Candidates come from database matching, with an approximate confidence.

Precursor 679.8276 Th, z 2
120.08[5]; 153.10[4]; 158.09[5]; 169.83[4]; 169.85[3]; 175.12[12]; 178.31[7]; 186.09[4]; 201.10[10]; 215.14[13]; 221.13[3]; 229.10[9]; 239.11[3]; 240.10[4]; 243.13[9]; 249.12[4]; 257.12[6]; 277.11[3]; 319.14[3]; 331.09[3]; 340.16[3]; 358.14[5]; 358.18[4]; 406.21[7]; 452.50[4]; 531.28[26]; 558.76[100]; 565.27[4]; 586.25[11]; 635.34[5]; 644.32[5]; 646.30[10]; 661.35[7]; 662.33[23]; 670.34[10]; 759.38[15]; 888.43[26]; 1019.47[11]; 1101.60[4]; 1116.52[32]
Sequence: LEPMELDPETGK 99%
Modifications: none
Elemental formula: C58H95N13O22S
Calculated monoisotopic mass: 1357.6435 Da
Share of listed intensity explained: 64%
Bond coverage: 6 of 11
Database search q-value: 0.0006
Source protein: Elongation factor G, mitochondrial (FGENESH: predicted gene_2.367, A0A0K3C9M7)
Observed mass: 1357.641 Da
Fragment assignments: 531.28 = y5, 646.30 = y6, 759.38 = y7, 888.43 = y8, 1019.47 = y9, 1116.52 = y10, 558.76 = y10++, 243.13 = b2, 215.14 = a2, 201.10 = PM-CO internal, 229.10 = PM internal, 586.25 = PMELD internal

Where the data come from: The study covers Yarrowia lipolytica and Rhodotorula toruloides. The sample: strain: IFO0880; material: cells; method: label-free data-dependent acquisition, Orbitrap Fusion Lumos. The enzyme used for digestion was trypsin. The peptide ions were fragmented by HCD.